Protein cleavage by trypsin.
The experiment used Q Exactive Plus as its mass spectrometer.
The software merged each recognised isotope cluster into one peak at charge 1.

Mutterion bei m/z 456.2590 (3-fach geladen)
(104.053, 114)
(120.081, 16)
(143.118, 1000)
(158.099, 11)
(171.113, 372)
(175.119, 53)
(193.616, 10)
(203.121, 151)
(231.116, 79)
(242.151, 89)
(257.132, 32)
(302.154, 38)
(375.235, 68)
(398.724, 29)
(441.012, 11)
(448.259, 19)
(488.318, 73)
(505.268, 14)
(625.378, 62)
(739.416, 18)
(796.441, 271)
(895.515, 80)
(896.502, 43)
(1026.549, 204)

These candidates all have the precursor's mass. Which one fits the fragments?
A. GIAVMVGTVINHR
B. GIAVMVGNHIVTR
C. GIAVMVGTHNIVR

Choice B (GIAVMVGNHIVTR). Ion matches (b and y): 9 for A, 12 for B and 9 for C.

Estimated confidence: near certain
Fragment ions:
* 175.119 = y1
* 375.235 = y3
* 488.318 = y4
* 625.378 = y5
* 739.416 = y6
* 796.441 = y7
* 398.724 = y7^2
* 895.515 = y8
* 448.259 = y8^2
* 1026.549 = y9
* 171.113 = b2
* 242.151 = b3
* 505.268 = y9-NH3^2
* 143.118 = a2
* 203.121 = int VM-CO
* 231.116 = int VM
* 302.154 = int AVM
* 104.053 = imm(M)